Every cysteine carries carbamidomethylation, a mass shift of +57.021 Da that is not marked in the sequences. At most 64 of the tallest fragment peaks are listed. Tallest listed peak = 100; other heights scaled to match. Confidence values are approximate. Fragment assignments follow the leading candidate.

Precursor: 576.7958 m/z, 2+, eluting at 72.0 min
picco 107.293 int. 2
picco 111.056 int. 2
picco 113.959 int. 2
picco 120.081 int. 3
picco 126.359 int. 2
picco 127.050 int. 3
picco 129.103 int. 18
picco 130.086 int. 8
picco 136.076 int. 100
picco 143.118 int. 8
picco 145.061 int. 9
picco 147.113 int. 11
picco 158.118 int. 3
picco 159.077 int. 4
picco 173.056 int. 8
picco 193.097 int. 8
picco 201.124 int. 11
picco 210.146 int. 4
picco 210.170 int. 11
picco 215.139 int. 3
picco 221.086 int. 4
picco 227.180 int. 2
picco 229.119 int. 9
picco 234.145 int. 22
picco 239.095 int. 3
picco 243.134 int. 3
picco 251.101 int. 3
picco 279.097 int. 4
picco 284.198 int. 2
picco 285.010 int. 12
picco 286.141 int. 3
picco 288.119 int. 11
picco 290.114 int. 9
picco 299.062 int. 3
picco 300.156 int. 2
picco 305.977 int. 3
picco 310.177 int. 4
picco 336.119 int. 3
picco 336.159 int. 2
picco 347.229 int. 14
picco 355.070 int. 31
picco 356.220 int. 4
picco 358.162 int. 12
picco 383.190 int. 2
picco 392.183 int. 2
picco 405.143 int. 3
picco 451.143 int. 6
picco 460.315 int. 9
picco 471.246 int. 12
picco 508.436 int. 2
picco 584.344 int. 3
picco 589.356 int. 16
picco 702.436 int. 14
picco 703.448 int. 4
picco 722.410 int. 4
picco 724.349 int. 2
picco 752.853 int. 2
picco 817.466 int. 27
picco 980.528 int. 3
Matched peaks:
147.113: y1 +K
234.145: y2 +S
347.229: y3 +L
460.315: y4 +L
589.356: y5 +E
702.436: y6 +I
817.466: y7 +D
980.528: y8 +Y
173.056: b2 +N(+0.98)G
336.119: b3 +Y
451.143: b4 +D
129.103: y1-H2O
130.086: y1-NH3
145.061: a2
201.124: internal LS
215.139: internal IE-CO
229.119: internal DI
243.134: internal IE
251.101: internal YD-CO
279.097: internal YD
356.220: internal IEL
358.162: internal DIE
392.183: internal YDI
471.246: internal DIEL
136.076: imm. Y
Peptide call: N(+0.98)GYDIELLSK - 0.98
Mass error: +5.2 ppm
Share of listed intensity explained: 67%
Backbone bonds with an ion: 8 of 9
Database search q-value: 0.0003
Organism: Clostridioides difficile
Order not shown by the fragments: N1-G2

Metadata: In terms of species, the sample is from Clostridioides difficile 630. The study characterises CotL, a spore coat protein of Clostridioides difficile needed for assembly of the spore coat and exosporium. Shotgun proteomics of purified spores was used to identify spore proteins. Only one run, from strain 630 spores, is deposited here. Sample details: strain: 630; material: spores; extract: total spore proteins, urea 8 M. Cleaved with trypsin. Acquisition details: instrument Q Exactive HF, fragmentation HCD.